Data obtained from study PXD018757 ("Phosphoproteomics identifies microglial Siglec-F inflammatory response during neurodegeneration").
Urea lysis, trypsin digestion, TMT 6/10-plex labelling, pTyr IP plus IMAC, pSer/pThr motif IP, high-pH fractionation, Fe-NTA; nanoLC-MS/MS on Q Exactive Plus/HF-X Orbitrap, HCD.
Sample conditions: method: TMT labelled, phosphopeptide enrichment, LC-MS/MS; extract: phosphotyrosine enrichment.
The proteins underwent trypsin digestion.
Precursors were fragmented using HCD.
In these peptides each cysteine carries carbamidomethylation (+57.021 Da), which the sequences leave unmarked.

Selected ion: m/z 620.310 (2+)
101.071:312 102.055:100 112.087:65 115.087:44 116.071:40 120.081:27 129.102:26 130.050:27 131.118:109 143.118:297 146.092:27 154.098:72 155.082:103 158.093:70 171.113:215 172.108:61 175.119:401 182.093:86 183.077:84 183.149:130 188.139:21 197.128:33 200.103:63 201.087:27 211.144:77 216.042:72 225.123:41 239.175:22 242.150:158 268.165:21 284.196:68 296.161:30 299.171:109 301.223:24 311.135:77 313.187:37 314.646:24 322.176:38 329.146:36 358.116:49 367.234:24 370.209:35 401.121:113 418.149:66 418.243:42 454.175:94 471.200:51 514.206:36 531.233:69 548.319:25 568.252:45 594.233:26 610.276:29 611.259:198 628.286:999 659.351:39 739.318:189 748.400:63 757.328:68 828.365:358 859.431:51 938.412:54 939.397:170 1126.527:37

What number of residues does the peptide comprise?
A total of 10 residues.

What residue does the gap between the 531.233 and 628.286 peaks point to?
It works out to 97.053, which fits proline (P) (residue mass 97.053).

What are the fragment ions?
{"175.119": "y1 +R", "418.149": "y2 +Y(ph)", "531.233": "y3 +L", "628.286": "y4 +P", "757.328": "y5 +E", "828.365": "y6 +A", "1126.527": "y9 +GIQ", "171.113": "b2 +LG", "284.196": "b3 +I", "158.093": "y1-17", "401.121": "y2-17", "514.206": "y3-17", "610.276": "y4-18", "611.259": "y4-17", "739.318": "y5-18", "938.412": "y7-18", "939.397": "y7-17", "143.118": "a2", "172.108": "int. QA-28", "183.077": "int. AE-18", "183.149": "int. PL-28", "200.103": "int. QA", "201.087": "int. AE", "211.144": "int. PL", "242.150": "int. IQ", "299.171": "int. GIQ", "311.135": "int. QAE-18", "313.187": "int. IQA", "329.146": "int. QAE", "370.209": "int. GIQA", "454.175": "int. PLY(ph)", "101.071": "imm(Q)", "102.055": "imm(E)", "112.087": "imm(R-17)", "216.042": "imm(Y(ph))"}

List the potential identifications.
1. LGIQAEPLY(ph)R (99%)

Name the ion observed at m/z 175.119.
The peak at m/z 175.119 is y1: the last residue (R), charge 1+.

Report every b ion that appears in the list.
b2 and b3.

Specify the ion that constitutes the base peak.
Ion: y4. m/z: 628.286. Corresponds to the last 4 residues (PLYR), charge 1+.

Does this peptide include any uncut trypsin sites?
Missed cleavages: none.